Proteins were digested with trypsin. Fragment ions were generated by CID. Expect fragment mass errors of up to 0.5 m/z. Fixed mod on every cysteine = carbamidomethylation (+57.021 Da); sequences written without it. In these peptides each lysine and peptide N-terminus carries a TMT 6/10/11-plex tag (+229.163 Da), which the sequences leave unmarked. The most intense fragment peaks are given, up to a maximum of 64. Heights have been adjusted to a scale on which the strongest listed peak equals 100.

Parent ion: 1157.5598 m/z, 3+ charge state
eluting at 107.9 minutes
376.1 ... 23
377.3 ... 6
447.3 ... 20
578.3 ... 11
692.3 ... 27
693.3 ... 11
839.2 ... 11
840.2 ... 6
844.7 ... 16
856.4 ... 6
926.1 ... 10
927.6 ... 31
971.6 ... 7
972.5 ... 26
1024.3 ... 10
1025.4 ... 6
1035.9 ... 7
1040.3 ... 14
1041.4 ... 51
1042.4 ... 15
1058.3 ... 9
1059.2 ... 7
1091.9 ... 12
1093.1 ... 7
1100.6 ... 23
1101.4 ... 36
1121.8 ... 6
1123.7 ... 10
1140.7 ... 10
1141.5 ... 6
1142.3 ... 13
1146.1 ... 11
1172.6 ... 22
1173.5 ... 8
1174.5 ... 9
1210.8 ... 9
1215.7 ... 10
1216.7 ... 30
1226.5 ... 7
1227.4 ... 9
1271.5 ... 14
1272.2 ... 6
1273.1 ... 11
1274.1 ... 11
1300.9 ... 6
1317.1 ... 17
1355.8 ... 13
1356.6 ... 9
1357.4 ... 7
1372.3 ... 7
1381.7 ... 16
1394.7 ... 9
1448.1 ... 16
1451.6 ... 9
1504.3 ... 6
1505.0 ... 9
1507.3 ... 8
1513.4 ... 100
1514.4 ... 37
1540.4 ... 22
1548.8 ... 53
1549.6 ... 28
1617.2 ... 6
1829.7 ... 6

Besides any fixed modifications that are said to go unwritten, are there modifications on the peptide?
None to report.

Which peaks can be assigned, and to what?
1041.4 [y7]; 927.6 [b7]; 692.3 [y4]; 376.1 [y1]; 1100.6 [b18(2+)]; 1172.6 [y8]; 447.3 [y2]; 1042.4 [y7 isotope]; 1271.5 [y9]; 1040.3 [b8]; 1355.8 [b11]; 839.2 [y5]; 693.3 [y4 isotope]; 578.3 [y3]; 1215.7 [b20(2+)]; 1024.3 [y7-17]; 1394.7 [b12-18]; 1058.3 [y16(2+)]; 1356.6 [b11 isotope]; 1173.5 [y8 isotope]; 1507.3 [y25(2+)]; 1226.5 [b10]; 1035.9 [b17(2+)]; 377.3 [y1 isotope]; 1025.4 [y7-17 isotope]; 1829.7 [b15]; 856.4 [b6]; 840.2 [y5 isotope]

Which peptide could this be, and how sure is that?
LDLNGNALGEEGCEQLQEVMDSFNMAK (0.99)

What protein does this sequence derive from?
Ran GTPase-activating protein 1 (Rangap1, P46061), residues 326 to 352.

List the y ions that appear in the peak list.
y1, y2, y3, y4, y5, y7, y8, y9, y16 and y25.

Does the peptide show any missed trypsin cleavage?
Missed sites: 0.

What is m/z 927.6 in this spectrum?
m/z: 927.6 | Ion: b7 | Description: the first 7 residues (LDLNGNA), charge 1+